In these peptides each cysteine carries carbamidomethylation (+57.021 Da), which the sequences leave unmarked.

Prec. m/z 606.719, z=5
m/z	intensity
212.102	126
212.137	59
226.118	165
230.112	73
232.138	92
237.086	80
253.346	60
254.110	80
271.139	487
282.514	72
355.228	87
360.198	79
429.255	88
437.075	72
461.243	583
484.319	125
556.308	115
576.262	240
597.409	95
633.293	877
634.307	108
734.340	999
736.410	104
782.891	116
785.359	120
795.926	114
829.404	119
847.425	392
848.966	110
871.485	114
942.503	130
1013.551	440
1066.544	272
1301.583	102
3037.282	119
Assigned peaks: 232.138 (y2 +GR) | 360.198 (y3 +Q) | 461.243 (y4 +T) | 633.293 (y6 +GD) | 734.340 (y7 +T) | 847.425 (y8 +L) | 271.139 (b3 +NGV) | 942.503 (y9-H2O) | 254.110 (b3-NH3) | 212.102 (internal TQ-H2O) | 230.112 (internal TQ)
Best hit: NGVAQEPVHLDSPAIKHQFLLTGDTQGR selected as M+1 90%
Molecular formula: C132H210N40O42; Explained intensity: 56%; Cleavages seen: 7 of 27; Neutral mass: 3028.559 Da (M+1 peak); Order not fixed by the main ion series: N1-V3, A4-L20, G23-D24, G27-R28

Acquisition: organism=Homo sapiens. Sample details: material: urine; method: MStern blot, Q Exactive, 75 min gradient, DDA. Digested with trypsin. Fragmentation = HCD.